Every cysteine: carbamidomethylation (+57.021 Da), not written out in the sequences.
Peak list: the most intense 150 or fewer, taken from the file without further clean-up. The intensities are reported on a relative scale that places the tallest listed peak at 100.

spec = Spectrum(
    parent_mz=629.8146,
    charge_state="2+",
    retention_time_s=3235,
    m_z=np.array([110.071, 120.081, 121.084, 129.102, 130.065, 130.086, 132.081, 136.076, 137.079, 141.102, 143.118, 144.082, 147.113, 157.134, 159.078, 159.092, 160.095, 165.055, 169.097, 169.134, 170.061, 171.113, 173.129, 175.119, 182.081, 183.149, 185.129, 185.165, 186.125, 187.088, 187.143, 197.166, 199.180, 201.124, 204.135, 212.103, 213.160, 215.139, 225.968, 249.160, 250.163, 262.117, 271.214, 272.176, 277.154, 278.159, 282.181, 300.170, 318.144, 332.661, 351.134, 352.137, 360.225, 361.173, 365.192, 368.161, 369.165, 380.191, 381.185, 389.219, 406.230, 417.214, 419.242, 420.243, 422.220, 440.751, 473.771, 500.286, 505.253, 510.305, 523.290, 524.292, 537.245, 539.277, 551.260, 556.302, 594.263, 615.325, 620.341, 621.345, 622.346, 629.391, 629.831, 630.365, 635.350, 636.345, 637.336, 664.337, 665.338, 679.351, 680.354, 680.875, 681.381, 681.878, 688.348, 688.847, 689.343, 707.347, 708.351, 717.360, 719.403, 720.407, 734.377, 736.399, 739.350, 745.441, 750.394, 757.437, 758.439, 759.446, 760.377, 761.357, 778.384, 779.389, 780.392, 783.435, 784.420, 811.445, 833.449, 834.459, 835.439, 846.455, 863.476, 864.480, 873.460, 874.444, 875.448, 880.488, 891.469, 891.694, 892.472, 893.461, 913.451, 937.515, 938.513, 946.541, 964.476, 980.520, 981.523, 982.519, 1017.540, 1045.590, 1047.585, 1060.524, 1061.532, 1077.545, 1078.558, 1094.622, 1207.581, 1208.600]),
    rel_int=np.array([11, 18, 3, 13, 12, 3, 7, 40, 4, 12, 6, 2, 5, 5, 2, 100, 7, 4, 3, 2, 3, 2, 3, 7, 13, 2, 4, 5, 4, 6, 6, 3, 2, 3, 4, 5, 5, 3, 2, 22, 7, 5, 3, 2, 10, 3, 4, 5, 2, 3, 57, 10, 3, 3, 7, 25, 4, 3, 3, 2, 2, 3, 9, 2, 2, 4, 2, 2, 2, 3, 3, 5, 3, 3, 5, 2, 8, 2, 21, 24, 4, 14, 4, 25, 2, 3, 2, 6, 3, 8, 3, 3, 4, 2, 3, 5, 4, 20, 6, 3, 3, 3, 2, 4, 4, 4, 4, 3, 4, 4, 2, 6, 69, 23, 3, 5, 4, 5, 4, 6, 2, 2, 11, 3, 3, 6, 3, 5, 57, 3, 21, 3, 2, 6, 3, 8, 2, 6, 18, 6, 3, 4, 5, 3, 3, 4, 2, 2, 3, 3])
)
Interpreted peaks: 110.07 Imm-H, 136.08 Imm-Y, 137.08 Imm-Y 13C, 143.12 int. GI-CO, 157.13 int. IA-CO, 159.09 Imm-W, 160.10 Imm-W 13C, 171.11 int. GI, 182.08 y1, 185.13 int. IA, 272.18 int. IW-CO, 300.17 int. IW, 365.19 b3, 368.16 y2, 369.17 y2 13C, 381.19 b8-NH3++, 537.25 b5, 539.28 b10++, 594.26 b6, 679.35 a7, 680.35 a7 13C, 707.35 b7, 708.35 b7 13C, 750.39 a8, 760.38 b8-H2O, 761.36 b8-NH3, 778.38 b8, 779.39 b8 13C, 780.39 b8 13C2, 863.48 a9, 864.48 a9 13C, 873.46 b9-H2O, 874.44 b9-NH3, 875.45 b9-NH3 13C, 891.47 b9, 892.47 b9 13C, 1060.52 b10-NH3, 1061.53 b10-NH3 13C, 1077.55 b10
Possible peptides:
1) NLHGDGIAIWY | secure, 99%
Modifications: none; Molecular formula: C59H83N15O16; Monoisotopic mass: 1257.6142 Da; Precursor mass error: +0.3 ppm; Cleavages seen: 7 of 10; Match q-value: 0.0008; Precursor neutral mass: 1257.615 Da; Termini: one end was not made by the enzyme

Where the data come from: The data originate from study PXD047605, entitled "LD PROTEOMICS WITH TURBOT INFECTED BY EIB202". Source organism: Scophthalmus maximus. Conditions of this sample: material: liver lipid droplets; time: 48 hours post-injection; treatment: PBS injection (control). Proteolytic enzyme: trypsin. Note that the data were acquired on Q Exactive HF with HCD fragmentation.